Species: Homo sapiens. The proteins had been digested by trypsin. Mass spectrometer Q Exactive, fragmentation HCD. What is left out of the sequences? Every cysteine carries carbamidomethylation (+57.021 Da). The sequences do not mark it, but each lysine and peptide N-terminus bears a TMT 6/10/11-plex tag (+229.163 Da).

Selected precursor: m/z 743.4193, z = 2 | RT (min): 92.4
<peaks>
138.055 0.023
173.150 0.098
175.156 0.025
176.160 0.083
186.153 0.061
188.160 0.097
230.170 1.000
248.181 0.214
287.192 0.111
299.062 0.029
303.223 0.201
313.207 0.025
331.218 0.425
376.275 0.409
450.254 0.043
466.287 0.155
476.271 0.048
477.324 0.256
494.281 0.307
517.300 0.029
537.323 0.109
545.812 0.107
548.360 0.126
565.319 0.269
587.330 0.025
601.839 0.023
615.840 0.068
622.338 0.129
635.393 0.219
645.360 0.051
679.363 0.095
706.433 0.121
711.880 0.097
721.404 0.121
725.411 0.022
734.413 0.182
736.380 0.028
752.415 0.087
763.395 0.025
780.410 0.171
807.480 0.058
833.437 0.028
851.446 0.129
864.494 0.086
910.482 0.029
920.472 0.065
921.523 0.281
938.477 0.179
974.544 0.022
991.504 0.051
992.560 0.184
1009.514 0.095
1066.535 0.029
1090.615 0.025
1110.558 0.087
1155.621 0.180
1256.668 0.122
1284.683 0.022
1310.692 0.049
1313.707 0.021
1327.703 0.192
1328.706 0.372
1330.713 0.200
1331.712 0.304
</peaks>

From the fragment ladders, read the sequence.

From precursor m/z 743.4193 and charge 2+, the neutral mass comes to 1484.824 Da.

y series, C-terminal end first, starting from the mass of water plus a proton (19.018):
y1 376.275: +357.257 = K(+229.16)
y2 477.324: +101.049 = T
y3 548.360: +71.036 = A
y4 635.393: +87.033 = S
y5 706.433: +71.040 = A
y6 807.480: +101.047 = T
y7 864.494: +57.014 = G
y8 921.523: +57.029 = G
y9 992.560: +71.037 = A
y10 1155.621: +163.061 = Y
Interval from the last y ion to the full peptide (MH+): 330.21 = T with the terminal +229.16

b series, reading in from the N-terminus, initial value a proton (1.007):
b1 331.218: +330.211 = T with the terminal +229.16
b2 494.281: +163.063 = Y
b3 565.319: +71.038 = A
b4 622.338: +57.019 = G
b5 679.363: +57.025 = G
b6 780.410: +101.047 = T
b7 851.446: +71.036 = A
b8 938.477: +87.031 = S
b9 1009.514: +71.037 = A
b10 1110.558: +101.044 = T
Mass difference, last b ion to MH+ minus H2O: 357.26 = K(+229.16)

The peptide in the match is TYAGGTASATK, at 1484.824 Da by calculation.

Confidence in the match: 0.99
Annotation:
230.17: tag ion
331.22: b1
376.28: y1
494.28: b2
921.52: y8
565.32: b3
477.32: y2
635.39: y4
303.22: a1
992.56: y9
734.41: precursor-H2O^2
1155.62: y10
938.48: b8
780.41: b6
466.29: a2
622.34: b4
851.45: b7
548.36: y3
706.43: y5
537.32: a3
679.36: b5
1009.51: b9
1110.56: b10
752.42: a6
864.49: y7
920.47: b8-H2O
807.48: y6
991.50: b9-H2O
476.27: b2-H2O
910.48: a8
833.44: b7-H2O
974.54: y9-H2O